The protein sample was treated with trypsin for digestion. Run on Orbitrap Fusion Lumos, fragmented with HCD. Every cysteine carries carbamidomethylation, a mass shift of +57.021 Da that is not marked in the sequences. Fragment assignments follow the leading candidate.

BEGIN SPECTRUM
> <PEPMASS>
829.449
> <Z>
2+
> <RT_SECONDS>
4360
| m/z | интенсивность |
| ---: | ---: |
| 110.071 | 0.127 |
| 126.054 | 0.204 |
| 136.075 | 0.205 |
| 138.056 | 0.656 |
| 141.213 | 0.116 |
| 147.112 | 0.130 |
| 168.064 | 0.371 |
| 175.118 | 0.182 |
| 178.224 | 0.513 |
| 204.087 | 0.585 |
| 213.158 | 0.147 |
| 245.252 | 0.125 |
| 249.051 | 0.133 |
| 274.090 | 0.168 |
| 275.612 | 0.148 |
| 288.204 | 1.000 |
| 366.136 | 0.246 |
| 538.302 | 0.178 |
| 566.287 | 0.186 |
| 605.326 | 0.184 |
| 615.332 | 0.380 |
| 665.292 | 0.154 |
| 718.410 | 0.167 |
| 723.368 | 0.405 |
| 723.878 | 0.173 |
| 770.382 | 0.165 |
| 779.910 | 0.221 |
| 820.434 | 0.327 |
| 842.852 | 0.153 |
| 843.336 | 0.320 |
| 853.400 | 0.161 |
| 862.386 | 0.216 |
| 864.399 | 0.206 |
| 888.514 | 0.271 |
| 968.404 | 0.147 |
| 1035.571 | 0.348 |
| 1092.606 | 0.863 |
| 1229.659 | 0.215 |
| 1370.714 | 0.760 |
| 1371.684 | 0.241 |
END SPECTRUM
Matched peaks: 175.118: y1 +R, 288.204: y2 +I, 605.326: y5 +TTD, 718.410: y6 +I, 888.514: y8 +GL, 1035.571: y9 +F, 1092.606: y10 +G, 1229.659: y11 +H, 615.332: y11++, 723.368: y13++ +SE, 779.910: y14++ +L, 213.158: b2 +VL, 566.287: b5 +SEH, 770.382: b7 +GF, 1370.714: b13, 538.302: y10-NH3++, 820.434: precursor-H2O++, 110.071: Imm-H
Top candidate: VLSEHGFGLITTDIR
Chance of being right: 0.99
Lower-ranked matches: none found
Mods: none; Elemental formula: C74H120N20O23; Calculated monoisotopic mass: 1656.8835 Da; Backbone bonds with an ion: 10 of 14; Observed mass: 1656.883 Da